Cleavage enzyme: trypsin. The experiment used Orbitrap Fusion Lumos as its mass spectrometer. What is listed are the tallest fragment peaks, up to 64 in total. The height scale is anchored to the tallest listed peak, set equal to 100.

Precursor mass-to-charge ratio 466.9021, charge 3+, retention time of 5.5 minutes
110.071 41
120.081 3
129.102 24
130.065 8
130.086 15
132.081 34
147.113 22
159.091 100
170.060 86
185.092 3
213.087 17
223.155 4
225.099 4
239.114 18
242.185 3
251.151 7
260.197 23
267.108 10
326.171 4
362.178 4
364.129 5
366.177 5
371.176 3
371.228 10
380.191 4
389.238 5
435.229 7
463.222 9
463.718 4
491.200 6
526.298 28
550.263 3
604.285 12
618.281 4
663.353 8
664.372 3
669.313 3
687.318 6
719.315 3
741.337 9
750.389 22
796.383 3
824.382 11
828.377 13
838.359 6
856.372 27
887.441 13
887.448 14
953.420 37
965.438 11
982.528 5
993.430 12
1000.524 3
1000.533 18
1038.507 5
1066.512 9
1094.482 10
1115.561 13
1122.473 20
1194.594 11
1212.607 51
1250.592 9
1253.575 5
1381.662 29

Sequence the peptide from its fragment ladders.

Given a precursor m/z of 466.9021 and a charge of 3+, the neutral mass equals 1397.684 Da.

Starting from water plus a proton (19.018), the y series reads from the C-terminus:
y1 147.113: +128.095 = K
y2 260.197: +113.084 = L/I
y3 389.238: +129.041 = E
y4 526.298: +137.060 = H
y5 663.353: +137.055 = H
y6 750.389: +87.036 = S
y7 887.448: +137.059 = H
y8 1000.533: +113.085 = L/I
y9 1115.561: +115.028 = D
y10 1212.607: +97.046 = P
Remainder from the last y ion to MH+: 186.08 = W

The peptide WPDLHSHHELK is the match, with a theoretical mass of 1397.684 Da. The masses do not tell L from I, so that choice is not read from the ladders.

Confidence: very high, 99%
Assigned peaks: 110.071: Imm-H, 129.102: y1-H2O, 130.086: y1-NH3, 147.113: y1, 159.091: Imm-W, 185.092: internal PD-CO, 213.087: internal PD, 223.155: internal LH-CO, 225.099: internal HS, 239.114: internal HE-CO, 242.185: y2-H2O, 251.151: internal LH, 260.197: y2, 267.108: internal HE, 326.171: internal PDL, 366.177: internal DLH, 371.228: y3-H2O, 380.191: internal HEL, 389.238: y3, 491.200: internal SHHE, 526.298: y4, 550.263: internal PDLHS, 663.353: y5, 687.318: internal PDLHSH, 750.389: y6, 887.448: y7, 982.528: y8-H2O, 1000.533: y8, 1115.561: y9, 1194.594: y10-H2O, 1212.607: y10